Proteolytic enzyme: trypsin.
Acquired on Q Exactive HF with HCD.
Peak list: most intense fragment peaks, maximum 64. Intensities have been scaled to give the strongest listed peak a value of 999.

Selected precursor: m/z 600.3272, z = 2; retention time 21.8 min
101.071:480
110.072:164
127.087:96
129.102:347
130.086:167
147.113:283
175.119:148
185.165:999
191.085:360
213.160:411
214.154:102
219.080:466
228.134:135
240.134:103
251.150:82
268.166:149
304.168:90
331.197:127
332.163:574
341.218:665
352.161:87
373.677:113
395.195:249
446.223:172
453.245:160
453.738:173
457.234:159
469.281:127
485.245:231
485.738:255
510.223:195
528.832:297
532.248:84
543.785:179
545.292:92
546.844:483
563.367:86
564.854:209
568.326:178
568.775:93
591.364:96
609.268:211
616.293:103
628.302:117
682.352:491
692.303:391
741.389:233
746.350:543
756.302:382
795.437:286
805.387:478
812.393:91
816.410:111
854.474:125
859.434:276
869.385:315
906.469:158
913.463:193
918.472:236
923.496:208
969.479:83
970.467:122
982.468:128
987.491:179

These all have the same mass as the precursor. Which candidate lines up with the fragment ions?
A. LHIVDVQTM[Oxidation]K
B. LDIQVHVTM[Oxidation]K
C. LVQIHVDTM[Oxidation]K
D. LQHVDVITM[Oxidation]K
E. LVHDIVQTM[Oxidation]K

Choice C, LVQIHVDTM[Oxidation]K.

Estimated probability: 99%
Interpreted peaks:
  101.071 imm(Q)
  110.072 imm(H)
  129.102 y1-H2O
  130.086 y1-NH3
  147.113 y1
  185.165 a2
  213.160 b2
  331.197 y3-CH4SO
  341.218 b3
  352.161 internal-HVD
  373.677 y6++
  395.195 y3
  446.223 y4-CH4SO
  485.245 y8-H2O++
  485.738 y8-NH3++
  510.223 y4
  543.785 y9++
  545.292 y5-CH4SO
  563.367 a5
  568.326 prec-CH4SO++
  591.364 b5
  682.352 y6-CH4SO
  746.350 y6
  795.437 y7-CH4SO
  859.434 y7
  923.496 y8-CH4SO
  969.479 y8-H2O
  970.467 y8-NH3
  987.491 y8